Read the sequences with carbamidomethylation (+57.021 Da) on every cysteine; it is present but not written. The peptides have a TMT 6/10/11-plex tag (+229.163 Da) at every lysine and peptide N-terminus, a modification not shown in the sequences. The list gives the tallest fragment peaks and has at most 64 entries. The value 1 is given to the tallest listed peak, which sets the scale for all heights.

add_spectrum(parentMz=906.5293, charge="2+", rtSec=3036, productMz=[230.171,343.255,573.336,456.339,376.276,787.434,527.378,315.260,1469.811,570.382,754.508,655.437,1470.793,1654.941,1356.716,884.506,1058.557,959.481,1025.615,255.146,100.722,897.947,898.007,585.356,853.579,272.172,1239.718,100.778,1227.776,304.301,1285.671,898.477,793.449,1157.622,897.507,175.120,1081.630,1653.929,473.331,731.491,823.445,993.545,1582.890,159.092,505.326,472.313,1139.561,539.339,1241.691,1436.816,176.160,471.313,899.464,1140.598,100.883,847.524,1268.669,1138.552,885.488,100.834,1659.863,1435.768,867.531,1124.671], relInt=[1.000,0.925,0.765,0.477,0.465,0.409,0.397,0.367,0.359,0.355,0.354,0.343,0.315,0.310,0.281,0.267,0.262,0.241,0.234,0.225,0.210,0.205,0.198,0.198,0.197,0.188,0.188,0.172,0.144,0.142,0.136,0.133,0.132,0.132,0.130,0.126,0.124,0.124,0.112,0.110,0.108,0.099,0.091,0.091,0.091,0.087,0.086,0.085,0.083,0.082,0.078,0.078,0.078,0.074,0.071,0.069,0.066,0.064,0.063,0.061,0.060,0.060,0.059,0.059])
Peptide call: ILAQVVGDVDTSLPR
Estimated confidence: 99%
Modified residues: only the fixed ones
Monoisotopic mass: 1811.0356 Da
Intensity explained: 59%
Backbone bonds with an ion: 10 of 14
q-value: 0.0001
Source protein: 116 kDa U5 small nuclear ribonucleoprotein component (Eftud2, F1LM66)
Measured neutral mass: 1811.044 Da
Labelled peaks: {"y(1)": 175.120, "cleaved tag": 230.171, "y(2)-NH3": 255.146, "y(2)": 272.172, "a(1)": 315.260, "b(1)": 343.255, "b(2)": 456.339, "b(3)": 527.378, "y(5)": 573.336, "b(4)": 655.437, "b(5)": 754.508, "y(7)": 787.434, "b(6)": 853.579, "parent-NH3++": 898.007, "y(9)": 959.481, "b(8)": 1025.615, "y(10)": 1058.557, "y(11)-NH3": 1140.598, "y(11)": 1157.622, "b(10)": 1239.718, "y(12)": 1285.671, "y(13)": 1356.716, "y(14)": 1469.811}

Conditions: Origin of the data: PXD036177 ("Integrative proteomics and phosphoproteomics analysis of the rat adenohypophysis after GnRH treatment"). Source organism: Rattus norvegicus. Experimental condition: material: adenohypophysis; multiplexed conditions: negative control and GnRH (gonadorelin) treated. Digestion of the proteins employed trypsin. Instrument and fragmentation method: Q Exactive HF, HCD.